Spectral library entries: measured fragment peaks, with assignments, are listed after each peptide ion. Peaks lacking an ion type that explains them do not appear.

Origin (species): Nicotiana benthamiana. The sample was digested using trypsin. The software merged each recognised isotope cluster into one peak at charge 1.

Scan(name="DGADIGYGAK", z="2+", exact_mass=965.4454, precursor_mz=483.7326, mzs=[129.102,130.086,136.076,145.061,147.113,173.056,200.139,201.124,218.150,244.092,275.172,296.161,359.118,474.721,495.256,608.341,723.367,794.404], intensities=[52,22,70,35,61,97,8,24,8,28,20,11,22,11,100,54,100,24], ion=["y1-18","y1-17","imm. Y","a2","y1","b2","y2-18","y2-17","y2","b3","y3","y6-17^2","b4","p-18^2","y5","y6","y7","y8"])
Confidence in the match: fairly confident, 90%

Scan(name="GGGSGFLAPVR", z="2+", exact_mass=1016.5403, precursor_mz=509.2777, mzs=[115.050,120.081,158.092,172.072,175.119,241.094,259.105,298.115,316.125,354.214,371.240,435.199,442.277,445.183,463.195,555.361,558.267,629.304,702.431,759.451,846.485], intensities=[11,60,6,16,50,7,10,9,5,7,45,6,78,17,5,100,5,16,36,66,10], ion=["b2","imm. F","y1-17","b3","y1","b4-18","b4","b5-18","b5","y3-17","y3","a6","y4","b6-18","b6","y5","b7-18","b8-18","y6","y7","y8"])
Confidence in the match: confident, 99%